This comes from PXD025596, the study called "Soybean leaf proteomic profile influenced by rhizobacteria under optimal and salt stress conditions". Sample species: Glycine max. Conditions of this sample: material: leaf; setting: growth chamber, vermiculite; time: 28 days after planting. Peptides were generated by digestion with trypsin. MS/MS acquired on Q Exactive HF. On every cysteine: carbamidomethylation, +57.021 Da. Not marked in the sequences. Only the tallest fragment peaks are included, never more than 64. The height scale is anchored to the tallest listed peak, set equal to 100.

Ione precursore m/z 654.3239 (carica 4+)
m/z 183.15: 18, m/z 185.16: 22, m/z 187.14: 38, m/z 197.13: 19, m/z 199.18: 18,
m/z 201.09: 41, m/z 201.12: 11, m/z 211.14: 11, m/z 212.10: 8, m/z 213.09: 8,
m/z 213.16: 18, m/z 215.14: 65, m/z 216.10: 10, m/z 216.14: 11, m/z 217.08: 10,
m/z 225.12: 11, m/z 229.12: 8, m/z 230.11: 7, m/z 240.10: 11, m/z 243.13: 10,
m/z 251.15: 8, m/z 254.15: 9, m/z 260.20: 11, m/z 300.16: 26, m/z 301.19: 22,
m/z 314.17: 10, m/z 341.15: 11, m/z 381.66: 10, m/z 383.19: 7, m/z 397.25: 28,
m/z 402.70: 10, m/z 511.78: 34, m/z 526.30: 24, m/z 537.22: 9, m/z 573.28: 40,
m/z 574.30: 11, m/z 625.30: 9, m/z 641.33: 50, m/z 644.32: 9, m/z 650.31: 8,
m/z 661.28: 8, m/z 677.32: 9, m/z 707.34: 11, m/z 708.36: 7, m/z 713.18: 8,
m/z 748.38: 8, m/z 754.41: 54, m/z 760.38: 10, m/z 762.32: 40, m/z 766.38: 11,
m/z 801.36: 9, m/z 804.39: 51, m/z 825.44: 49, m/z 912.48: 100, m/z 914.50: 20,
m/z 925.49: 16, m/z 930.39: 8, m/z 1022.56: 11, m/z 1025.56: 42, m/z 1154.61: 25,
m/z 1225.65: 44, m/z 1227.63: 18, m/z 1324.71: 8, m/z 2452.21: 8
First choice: SKDTNDGTEQTLVAELSALDEHLK
Est. probability: 0.99
PTMs: none; Monoisotopic mass: 2613.2770 Da; Precursor mass error: -4.0 ppm; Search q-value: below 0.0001
Fragment assignments:
216.14 b2+
260.20 y2+
300.16 int(VAE)
314.17 int(AEL)
397.25 y3+
526.30 y4+
641.33 y5+
661.28 b6+
754.41 y6+
825.44 y7+
912.48 y8+
930.39 b9-H2O+
1025.56 y9+
1154.61 y10+
1225.65 y11+
1324.71 y12+